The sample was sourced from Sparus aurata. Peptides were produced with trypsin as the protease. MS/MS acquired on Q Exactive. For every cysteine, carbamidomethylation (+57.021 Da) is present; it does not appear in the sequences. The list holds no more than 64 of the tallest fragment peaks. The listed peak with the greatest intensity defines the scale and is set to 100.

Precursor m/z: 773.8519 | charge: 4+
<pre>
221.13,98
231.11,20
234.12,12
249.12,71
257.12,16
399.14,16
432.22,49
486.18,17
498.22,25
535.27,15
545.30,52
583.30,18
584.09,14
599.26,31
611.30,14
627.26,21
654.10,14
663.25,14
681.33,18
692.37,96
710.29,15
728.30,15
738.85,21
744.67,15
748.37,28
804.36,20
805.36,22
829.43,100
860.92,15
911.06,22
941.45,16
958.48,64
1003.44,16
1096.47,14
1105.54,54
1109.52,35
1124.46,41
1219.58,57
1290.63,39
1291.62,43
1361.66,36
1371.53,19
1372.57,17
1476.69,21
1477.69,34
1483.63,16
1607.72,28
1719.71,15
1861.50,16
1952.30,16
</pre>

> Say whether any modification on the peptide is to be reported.
The answer is no.

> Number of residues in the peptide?
26 amino acid residues.

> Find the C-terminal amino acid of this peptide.
Arginine, R.

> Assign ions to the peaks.
221.13 (a2+), 231.11 (b2-H2O+), 249.12 (b2+), 257.12 (internal AAN), 399.14 (internal CTH), 432.22 (y3+), 498.22 (internal PVEDG), 545.30 (y4+), 611.30 (internal PVEDGI), 681.33 (y11++), 692.37 (y5+), 738.85 (y12++), 804.36 (y13++), 829.43 (y6+), 860.92 (y14++), 911.06 (y23+++), 941.45 (y7-NH3+), 958.48 (y7+), 1105.54 (y8+), 1109.52 (y19++), 1219.58 (y9+), 1290.63 (y10+), 1361.66 (y11+), 1372.57 (b12+), 1476.69 (y12+), 1477.69 (y12+ isotope), 1607.72 (y13+)

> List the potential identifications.
FTLDCTHPVEDGIMDAANFEHFLQER
Certainty: 0.99

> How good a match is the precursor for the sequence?
m/z calculated: 773.8524. Resulting error: -0.6 ppm.

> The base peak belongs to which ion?
Ion y6+ is the peak at m/z 829.43: the last 6 residues (HFLQER), charge 1+.

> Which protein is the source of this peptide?
Large ribosomal subunit protein eL22 (A0A671VHW6), residues 25 to 50 (shared; other genes: 1).